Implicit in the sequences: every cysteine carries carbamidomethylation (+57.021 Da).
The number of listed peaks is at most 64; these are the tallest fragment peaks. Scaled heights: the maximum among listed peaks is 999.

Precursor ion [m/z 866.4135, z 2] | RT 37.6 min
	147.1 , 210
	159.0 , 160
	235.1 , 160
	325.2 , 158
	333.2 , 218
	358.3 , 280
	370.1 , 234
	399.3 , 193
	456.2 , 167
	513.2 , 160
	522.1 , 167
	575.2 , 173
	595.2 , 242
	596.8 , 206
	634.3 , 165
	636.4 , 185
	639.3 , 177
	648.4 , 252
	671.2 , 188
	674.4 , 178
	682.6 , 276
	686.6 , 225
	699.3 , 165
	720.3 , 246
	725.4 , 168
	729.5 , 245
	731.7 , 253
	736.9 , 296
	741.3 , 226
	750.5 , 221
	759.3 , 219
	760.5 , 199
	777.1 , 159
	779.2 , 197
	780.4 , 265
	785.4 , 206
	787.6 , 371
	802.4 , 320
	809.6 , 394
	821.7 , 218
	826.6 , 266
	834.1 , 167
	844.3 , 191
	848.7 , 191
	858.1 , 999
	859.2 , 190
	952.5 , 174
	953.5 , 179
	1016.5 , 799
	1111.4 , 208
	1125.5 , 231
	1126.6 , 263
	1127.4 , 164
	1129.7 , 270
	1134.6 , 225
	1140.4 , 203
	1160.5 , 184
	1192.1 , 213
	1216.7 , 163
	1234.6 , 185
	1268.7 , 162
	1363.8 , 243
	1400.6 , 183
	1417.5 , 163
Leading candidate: [+42.0106]-GDKNDDDKNIEIWK (80%) / something unlisted (20%)
Measured neutral mass: 1730.812 Da
Peak assignments: 147.1 y(1); 333.2 y(2); 575.2 y(4); 1160.5 y(9); 759.3 y(12)^2; 325.2 b(3)-H2O; 1140.4 b(10)-NH3; 785.4 y(6)-NH3 or b(7)-NH3; 802.4 y(6) or b(7); 159.0 imm. W

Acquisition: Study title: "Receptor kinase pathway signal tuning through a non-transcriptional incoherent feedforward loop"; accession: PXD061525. The sample is from Arabidopsis thaliana. The sample: treatment: CLE45 peptide; material: roots; dose: 20 nM; time: 3 h treatment; extract: anti-GFP immunoprecipitate, gel lane 15-250 kDa. Peptides were produced with trypsin as the protease. Spectra were acquired on Orbitrap Fusion. MS2 resolution: low (0.5 m/z tolerance).